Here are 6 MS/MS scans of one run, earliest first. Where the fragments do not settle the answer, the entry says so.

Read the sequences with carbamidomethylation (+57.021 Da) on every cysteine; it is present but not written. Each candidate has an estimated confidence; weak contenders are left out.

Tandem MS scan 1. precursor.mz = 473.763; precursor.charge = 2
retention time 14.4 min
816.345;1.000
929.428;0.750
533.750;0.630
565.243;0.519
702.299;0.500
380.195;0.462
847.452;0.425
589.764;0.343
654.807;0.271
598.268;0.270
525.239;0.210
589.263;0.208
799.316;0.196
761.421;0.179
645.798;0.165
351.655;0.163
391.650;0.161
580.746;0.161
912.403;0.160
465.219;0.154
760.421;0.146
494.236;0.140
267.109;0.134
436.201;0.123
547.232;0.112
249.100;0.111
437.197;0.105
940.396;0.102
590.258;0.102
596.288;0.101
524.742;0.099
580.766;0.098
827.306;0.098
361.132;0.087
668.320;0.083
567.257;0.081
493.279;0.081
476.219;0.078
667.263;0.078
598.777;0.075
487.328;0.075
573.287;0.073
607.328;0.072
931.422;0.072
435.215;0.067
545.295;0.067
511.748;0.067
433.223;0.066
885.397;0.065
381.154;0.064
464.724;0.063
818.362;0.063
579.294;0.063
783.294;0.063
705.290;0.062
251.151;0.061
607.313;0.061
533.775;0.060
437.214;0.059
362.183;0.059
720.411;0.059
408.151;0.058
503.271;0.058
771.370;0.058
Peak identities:
487.328: y4
760.421: y7
847.452: y8
573.287: b6
545.295: a6
ID: VSGSELVQK
ID confidence: medium
Also possible: -

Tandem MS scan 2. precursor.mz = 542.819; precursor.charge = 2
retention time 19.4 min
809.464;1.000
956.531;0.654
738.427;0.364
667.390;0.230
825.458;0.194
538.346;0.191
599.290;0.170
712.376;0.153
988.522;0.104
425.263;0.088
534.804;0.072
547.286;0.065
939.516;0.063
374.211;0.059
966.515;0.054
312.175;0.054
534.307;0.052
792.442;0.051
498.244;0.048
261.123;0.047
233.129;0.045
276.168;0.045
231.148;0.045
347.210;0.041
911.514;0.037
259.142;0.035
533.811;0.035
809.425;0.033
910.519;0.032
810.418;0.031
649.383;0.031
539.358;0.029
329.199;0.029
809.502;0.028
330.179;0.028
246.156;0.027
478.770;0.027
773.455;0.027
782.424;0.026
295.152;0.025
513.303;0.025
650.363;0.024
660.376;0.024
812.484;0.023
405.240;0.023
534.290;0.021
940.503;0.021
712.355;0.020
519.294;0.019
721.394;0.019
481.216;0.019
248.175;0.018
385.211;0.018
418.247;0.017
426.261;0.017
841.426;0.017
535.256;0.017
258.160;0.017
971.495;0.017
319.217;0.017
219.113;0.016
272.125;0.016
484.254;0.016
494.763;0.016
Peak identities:
312.175: y2
425.263: y3
738.427: y6
809.464: y7
405.240: y7^2
276.168: b2
347.210: b3
660.376: b6
773.455: b7
910.519: b8
295.152: y2-NH3
721.394: y6-NH3
792.442: y7-NH3
258.160: b2-H2O
259.142: b2-NH3
329.199: b3-H2O
330.179: b3-NH3
248.175: a2
319.217: a3
533.811: p-H2O^2
534.307: p-NH3^2
385.211: int AVDV
911.514: b8 13C
ID: FKAVDVLHR
ID confidence: low
Also possible: -

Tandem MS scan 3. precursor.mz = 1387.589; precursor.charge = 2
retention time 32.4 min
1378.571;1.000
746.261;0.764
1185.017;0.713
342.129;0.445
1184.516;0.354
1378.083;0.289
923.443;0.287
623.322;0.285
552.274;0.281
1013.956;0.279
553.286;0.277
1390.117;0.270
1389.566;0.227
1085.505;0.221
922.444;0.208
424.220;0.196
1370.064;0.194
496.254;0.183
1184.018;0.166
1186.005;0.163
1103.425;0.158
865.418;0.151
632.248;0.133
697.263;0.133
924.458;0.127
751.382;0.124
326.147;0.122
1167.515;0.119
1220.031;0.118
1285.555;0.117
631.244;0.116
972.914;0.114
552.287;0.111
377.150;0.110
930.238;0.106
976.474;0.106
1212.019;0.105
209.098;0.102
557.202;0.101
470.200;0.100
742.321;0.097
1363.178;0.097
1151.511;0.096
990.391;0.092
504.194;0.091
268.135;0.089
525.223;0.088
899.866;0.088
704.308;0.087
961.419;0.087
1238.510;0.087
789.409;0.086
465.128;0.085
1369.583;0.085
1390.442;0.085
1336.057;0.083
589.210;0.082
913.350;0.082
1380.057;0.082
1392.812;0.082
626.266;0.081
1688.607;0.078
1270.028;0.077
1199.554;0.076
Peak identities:
424.220: y3
552.274: y5
623.322: y6
751.382: y7
631.244: b6
746.261: b7
1212.019: y25-H2O^2
1270.028: y26-NH3^2
1378.571: p-H2O^2
342.129: int PED
ID: MSDAPEDPSGNSGQGNAAYSSQAGAYNK
ID confidence: low
Also possible: -

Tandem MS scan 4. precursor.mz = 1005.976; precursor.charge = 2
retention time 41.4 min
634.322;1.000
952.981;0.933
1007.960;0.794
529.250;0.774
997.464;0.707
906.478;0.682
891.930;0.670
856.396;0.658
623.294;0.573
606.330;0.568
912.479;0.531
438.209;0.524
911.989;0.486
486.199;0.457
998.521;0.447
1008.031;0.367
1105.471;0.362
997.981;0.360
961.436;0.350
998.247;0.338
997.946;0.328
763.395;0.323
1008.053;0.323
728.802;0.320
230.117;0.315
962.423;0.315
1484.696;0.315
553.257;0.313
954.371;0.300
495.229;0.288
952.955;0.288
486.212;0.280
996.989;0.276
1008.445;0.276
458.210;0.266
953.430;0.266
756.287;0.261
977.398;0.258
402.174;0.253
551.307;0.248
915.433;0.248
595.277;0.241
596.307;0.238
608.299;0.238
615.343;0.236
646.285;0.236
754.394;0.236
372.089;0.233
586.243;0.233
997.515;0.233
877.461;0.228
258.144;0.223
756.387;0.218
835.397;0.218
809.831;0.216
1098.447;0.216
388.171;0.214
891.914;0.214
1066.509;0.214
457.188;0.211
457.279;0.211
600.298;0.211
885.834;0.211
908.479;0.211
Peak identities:
529.250: y4
1105.471: y9
230.117: b2
438.209: b4
495.229: b5
623.294: b7
906.478: b10
997.464: p-NH3^2
ID: TQAHGGAALVNFAEDCPPR
ID confidence: medium
Also possible: -

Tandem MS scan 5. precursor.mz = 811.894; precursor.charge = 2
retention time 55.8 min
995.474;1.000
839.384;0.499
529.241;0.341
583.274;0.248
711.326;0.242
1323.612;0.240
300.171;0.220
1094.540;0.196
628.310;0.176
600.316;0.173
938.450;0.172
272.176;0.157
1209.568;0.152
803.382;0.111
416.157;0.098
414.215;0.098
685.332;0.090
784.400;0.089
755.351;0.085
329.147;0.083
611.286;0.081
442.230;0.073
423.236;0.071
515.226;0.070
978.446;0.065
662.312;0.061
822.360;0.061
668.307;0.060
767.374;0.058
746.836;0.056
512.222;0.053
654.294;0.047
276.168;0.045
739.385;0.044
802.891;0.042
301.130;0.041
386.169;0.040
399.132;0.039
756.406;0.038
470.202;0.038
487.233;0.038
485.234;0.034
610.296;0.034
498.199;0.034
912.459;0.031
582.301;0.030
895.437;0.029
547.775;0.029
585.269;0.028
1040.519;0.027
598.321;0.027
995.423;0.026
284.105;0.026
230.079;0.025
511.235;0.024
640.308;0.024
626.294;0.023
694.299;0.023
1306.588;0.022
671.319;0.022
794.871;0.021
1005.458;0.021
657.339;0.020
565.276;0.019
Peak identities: no ion series assigned
ID: unidentified

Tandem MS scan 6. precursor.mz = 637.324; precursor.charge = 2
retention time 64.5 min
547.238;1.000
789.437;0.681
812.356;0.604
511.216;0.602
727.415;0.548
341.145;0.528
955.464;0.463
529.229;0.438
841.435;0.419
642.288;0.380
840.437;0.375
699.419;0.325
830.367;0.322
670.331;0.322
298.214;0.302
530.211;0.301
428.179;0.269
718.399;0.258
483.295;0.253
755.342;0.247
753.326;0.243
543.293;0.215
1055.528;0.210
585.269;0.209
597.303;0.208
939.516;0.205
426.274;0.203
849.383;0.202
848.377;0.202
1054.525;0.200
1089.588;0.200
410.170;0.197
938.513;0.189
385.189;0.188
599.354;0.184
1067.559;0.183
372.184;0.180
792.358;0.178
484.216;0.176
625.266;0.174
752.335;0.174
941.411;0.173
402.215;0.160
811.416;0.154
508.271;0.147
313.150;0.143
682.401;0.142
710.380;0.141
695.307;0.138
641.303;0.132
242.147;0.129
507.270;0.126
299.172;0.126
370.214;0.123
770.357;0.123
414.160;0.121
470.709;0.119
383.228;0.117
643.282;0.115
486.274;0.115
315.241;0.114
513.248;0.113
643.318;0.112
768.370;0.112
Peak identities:
547.238: y5
848.377: y8
298.214: b3
426.274: b4
483.295: b5
727.415: b7
938.513: b9
1067.559: b10
529.229: y5-H2O
530.211: y5-NH3
830.367: y8-H2O
699.419: a7
299.172: int LQG
341.145: int PNE
428.179: int PNES
585.269: int PFPNE
849.383: y8 13C
939.516: b9 13C
ID: ALLQGPFPNEST
ID confidence: fairly high
Also possible: -
Modifications: none

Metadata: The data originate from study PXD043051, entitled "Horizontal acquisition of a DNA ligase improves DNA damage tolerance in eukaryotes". The sample comes from Adineta vaga. Sample conditions: material: whole animal soluble protein extract. The proteins had been digested by trypsin. The instrument in this experiment was timsTOF Pro.